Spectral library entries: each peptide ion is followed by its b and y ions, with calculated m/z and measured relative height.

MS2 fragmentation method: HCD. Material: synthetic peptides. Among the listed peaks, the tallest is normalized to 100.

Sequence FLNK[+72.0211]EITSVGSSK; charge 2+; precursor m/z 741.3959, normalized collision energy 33
147.11	15	y(1)
234.14	15	y(2)
261.16	45	b(2)
321.18	12	y(3)
375.20	13	b(3)
378.20	54	y(4)
477.27	20	y(5)
554.30	7	y(10) 2+
564.30	43	y(6)
575.32	12	b(4)
611.32	5	y(11) 2+
665.35	82	y(7)
704.36	7	b(5)
778.43	75	y(8)
907.47	100	y(9)
1107.59	46	y(10)
1221.63	52	y(11)
1334.72	4	y(12)

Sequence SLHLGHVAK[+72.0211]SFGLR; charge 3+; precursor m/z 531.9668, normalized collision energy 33
175.12	100	y(1)
201.12	20	b(2)
288.20	31	y(2)
323.18	18	b(6) 2+
338.18	20	b(3)
345.22	19	y(3)
372.71	9	b(7) 2+
408.23	20	b(8) 2+
451.27	9	b(4)
492.29	24	y(4)
543.81	11	y(9) 2+
572.32	17	y(10) 2+
579.32	63	y(5)
628.86	9	y(11) 2+
645.35	27	b(6)
697.39	22	y(12) 2+
744.42	8	b(7)
779.44	49	y(6)
850.48	75	y(7)
949.55	27	y(8)
1086.61	8	y(9)
1143.63	23	y(10)

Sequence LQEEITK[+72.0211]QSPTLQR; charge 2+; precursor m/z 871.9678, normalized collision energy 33
175.12	19	y(1)
242.15	50	b(2)
303.18	12	y(2)
371.19	22	b(3)
416.26	6	y(3)
500.24	20	b(4)
515.29	2	y(8) 2+
517.31	2	y(4)
613.32	3	b(5)
614.36	45	y(5)
701.39	60	y(6)
714.37	2	b(6)
829.45	57	y(7)
914.48	1	b(7)
1029.57	40	y(8)
1129.57	1	b(9)
1130.62	100	y(9)
1243.70	37	y(10)
1372.74	25	y(11)
1501.79	40	y(12)

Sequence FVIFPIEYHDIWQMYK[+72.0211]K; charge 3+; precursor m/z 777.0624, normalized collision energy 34
147.11	33	y(1)
247.14	100	b(2)
347.23	43	y(2)
360.23	14	b(3)
478.24	5	y(6) 2+
510.29	21	y(3)
592.29	11	y(8) 2+
641.33	16	y(4)
769.39	13	y(5)
806.88	5	y(11) 2+
863.42	8	y(12) 2+
911.95	29	y(13) 2+
955.47	21	y(6)
985.48	10	y(14) 2+
1068.55	12	y(7)
1183.58	23	y(8)
1320.64	23	y(9)
1483.70	8	y(10)
1560.79	13	b(12)

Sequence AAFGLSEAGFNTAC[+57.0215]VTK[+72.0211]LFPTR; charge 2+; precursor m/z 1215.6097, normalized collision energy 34
175.12	52	y(1)
347.17	33	b(4)
373.22	100	y(3)
460.26	10	b(5)
520.29	51	y(4)
547.29	7	b(6)
633.37	19	y(5)
833.49	18	y(6)
934.54	24	y(7)
1033.60	20	y(8)
1166.55	20	b(12)
1683.85	10	y(14)

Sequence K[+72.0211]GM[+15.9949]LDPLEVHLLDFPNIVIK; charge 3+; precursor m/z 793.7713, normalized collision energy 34
147.11	100	y(1)
258.14	97	b(2)
260.20	54	y(2)
359.27	42	y(3)
405.18	84	b(3)
633.29	41	b(5)
683.45	48	y(6)
830.51	38	y(7)
874.01	51	y(15) 2+
945.54	56	y(8)
1058.62	71	y(9)
1171.71	58	y(10)
1308.77	40	y(11)

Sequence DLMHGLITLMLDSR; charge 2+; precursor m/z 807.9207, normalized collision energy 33
175.12	11	y(1)
229.12	17	b(2)
262.15	67	y(2)
360.16	3	b(3)
377.18	4	y(3)
490.26	4	y(4)
497.22	14	b(4)
554.24	23	b(5)
619.84	2	b(11) 2+
621.30	10	y(5)
628.34	34	y(11) 2+
667.32	17	b(6)
693.87	4	y(12) 2+
734.39	9	y(6)
780.41	8	b(7)
835.43	41	y(7)
881.45	2	b(8)
948.52	38	y(8)
994.54	8	b(9)
1061.60	22	y(9)
1118.62	100	y(10)
1125.58	3	b(10)
1238.66	2	b(11)
1255.68	23	y(11)
1353.69	4	b(12)
1386.72	3	y(12)

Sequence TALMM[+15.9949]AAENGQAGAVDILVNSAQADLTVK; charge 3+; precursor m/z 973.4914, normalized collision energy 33
147.11	36	y(1)
173.09	19	b(2)
246.18	12	y(2)
286.18	21	b(3)
347.23	18	y(3)
417.22	11	b(4)
460.31	29	y(4)
564.25	12	b(5)
635.29	31	b(6)
646.38	26	y(6)
706.33	19	b(7)
743.91	17	y(14) 2+
774.44	14	y(7)
835.37	16	b(8)
845.47	33	y(8)
932.50	27	y(9)
1046.55	94	y(10)
1145.62	62	y(11)
1205.53	14	b(12)
1258.70	46	y(12)
1333.59	14	b(14)
1371.78	19	y(13)
1486.81	100	y(14)
1547.68	18	b(16)

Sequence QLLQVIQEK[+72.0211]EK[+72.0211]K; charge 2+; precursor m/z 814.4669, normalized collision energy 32
147.11	68	y(1)
242.15	100	b(2)
347.23	30	y(2)
355.23	30	b(3)
467.25	38	y(6) 2+
476.27	3	y(3)
483.29	17	b(4)
573.32	31	y(8) 2+
676.39	13	y(4)
750.44	95	y(11) 2+
805.43	84	y(5)
933.49	52	y(6)
1046.57	38	y(7)
1145.64	27	y(8)
1273.70	27	y(9)
1386.78	26	y(10)

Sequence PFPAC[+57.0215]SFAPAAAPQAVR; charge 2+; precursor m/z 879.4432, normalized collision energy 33
175.12	87	y(1)
245.13	18	b(2)
274.19	5	y(2)
570.34	9	y(5)
757.38	14	y(15) 2+
880.50	100	y(9)
951.54	28	y(10)
1098.61	16	y(11)
1185.64	18	y(12)
1345.67	12	y(13)
1513.76	15	y(15)